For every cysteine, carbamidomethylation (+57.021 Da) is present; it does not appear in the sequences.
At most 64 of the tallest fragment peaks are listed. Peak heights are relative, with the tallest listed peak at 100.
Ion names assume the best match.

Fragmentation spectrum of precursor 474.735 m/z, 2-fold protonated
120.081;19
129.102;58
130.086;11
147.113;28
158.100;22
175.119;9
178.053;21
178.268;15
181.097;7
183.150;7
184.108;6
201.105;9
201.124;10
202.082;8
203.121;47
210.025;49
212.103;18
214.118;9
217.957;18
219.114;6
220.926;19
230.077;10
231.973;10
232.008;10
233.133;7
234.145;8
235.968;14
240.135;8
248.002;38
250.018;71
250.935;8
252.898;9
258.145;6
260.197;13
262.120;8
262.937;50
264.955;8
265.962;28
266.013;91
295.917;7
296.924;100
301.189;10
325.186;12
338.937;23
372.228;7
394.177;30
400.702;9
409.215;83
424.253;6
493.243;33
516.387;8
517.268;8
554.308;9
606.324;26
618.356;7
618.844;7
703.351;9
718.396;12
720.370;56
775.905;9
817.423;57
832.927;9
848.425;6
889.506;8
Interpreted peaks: 129.102 [y1-H2O+], 130.086 [y1-NH3+], 147.113 [y1+], 201.105 [a2+], 234.145 [y2+], 325.186 [internal-PNI], 394.177 [y3+], 400.702 [y7-NH3++], 409.215 [y7++], 424.253 [internal-PNIV], 493.243 [y4+], 606.324 [y5+], 703.351 [y6-NH3+], 720.370 [y6+], 817.423 [y7+]
Peptide call: MPNIVCSK
Confidence: confident
Monoisotopic mass: 947.4569 Da
Explained intensity: 32%
Cleavages seen: 7 of 7
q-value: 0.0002
From protein: L-lactate dehydrogenase (Ldhal6b, Q8BVP2)
Location: 124-131
Precursor neutral mass: 947.455 Da
Order not fixed by the main ion series: none

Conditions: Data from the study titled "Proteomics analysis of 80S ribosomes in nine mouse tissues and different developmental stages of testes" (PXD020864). This sample is of Mus musculus origin. 80S monosomes isolated; proteins extracted in urea buffer, trypsin digested, desalted on tC18 Sep-Pak; nanoLC (Easy-nLC 1200, PepMap C18 trap and 25 cm analytical column) coupled to Orbitrap Fusion Lumos. Experimental condition: material: testis; time: adult; extract: 80S ribosome (monosome) proteins. Cleavage enzyme: trypsin. Which instrument and fragmentation? Orbitrap Fusion Lumos and HCD.